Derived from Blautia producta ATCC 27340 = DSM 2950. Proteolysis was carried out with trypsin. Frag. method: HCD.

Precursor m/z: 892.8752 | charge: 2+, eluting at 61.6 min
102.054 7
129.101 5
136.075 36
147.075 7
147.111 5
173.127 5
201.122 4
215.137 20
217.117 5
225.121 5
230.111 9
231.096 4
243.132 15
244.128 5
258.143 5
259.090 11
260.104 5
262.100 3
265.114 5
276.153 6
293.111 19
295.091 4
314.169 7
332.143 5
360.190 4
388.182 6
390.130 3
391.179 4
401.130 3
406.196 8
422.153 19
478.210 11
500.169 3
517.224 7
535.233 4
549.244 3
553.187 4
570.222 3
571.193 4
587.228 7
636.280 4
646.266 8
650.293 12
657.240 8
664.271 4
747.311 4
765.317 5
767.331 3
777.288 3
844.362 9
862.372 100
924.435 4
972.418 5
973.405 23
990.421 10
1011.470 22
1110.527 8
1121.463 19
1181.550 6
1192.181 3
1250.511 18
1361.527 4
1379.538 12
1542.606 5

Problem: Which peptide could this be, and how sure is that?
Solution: ELYEEMQPDTASDEK (very likely)

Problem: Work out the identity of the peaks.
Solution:
mz,ion
102.054,a1
129.101,y1-H2O
136.075,Y immonium
147.111,y1
215.137,a2
225.121,b2-H2O
231.096,int. EE-CO
243.132,b2
258.143,y2-H2O
259.090,int. EE
260.104,int. MQ
265.114,int. YE-CO
276.153,y2
293.111,int. YE
388.182,b3-H2O
390.130,int. EEM
391.179,y3
406.196,b3
422.153,int. YEE
478.210,y4
517.224,b4-H2O
535.233,b4
549.244,y5
553.187,int. YEEM
587.228,int. PDTASD
636.280,a5
646.266,b5-H2O
650.293,y6
664.271,b5
747.311,y7-H2O
765.317,y7
844.362,y8-H2O
862.372,y8
972.418,y9-H2O
973.405,y9-NH3
990.421,y9
1121.463,y10
1250.511,y11
1361.527,y12-H2O
1379.538,y12
1542.606,y13

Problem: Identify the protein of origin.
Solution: Protein GrpE (grpE, A0ABX6JFP7), residues 6 to 20.

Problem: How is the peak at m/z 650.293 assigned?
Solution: The peak at m/z 650.293 belongs to y6, i.e. the last 6 residues (TASDEK), charge 1+.